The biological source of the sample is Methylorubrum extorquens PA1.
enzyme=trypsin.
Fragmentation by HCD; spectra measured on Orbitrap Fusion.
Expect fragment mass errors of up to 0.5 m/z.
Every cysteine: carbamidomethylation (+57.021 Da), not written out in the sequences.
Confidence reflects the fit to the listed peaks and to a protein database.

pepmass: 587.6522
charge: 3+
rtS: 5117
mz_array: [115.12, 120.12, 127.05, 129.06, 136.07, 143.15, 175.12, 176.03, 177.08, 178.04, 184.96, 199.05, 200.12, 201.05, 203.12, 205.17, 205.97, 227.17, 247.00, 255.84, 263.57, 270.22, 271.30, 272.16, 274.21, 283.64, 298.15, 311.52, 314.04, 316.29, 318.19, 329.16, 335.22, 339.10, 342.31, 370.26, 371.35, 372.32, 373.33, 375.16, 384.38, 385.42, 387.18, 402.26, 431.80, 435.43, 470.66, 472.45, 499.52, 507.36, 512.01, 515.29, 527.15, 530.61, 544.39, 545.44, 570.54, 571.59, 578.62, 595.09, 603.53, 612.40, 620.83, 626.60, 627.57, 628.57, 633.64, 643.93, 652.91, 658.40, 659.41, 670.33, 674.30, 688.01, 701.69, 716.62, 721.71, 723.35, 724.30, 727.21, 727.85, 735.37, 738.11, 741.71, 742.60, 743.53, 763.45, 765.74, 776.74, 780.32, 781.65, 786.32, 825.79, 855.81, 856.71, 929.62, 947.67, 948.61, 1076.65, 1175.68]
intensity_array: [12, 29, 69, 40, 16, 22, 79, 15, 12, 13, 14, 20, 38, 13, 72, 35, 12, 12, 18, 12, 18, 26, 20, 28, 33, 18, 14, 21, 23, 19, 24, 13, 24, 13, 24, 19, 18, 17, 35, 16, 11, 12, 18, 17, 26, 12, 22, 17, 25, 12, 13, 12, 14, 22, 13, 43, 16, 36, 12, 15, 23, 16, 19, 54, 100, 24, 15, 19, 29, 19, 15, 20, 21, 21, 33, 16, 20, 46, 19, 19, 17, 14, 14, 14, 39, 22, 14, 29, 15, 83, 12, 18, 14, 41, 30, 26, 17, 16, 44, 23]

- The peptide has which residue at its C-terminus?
  R (arginine).

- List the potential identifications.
    AMLAAKVEDMINTVVR, 99%

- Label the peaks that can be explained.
  175.12: y1+ or a2+, 203.12: b2+, 274.21: y2+, 316.29: b3+, 373.33: y3+, 387.18: b4+, 688.01: y12++, 701.69: y6+, 723.35: y13++, 780.32: y14++, 929.62: b9+, 1076.65: y9+, 1175.68: y10+

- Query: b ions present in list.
  b2, b3, b4 and b9.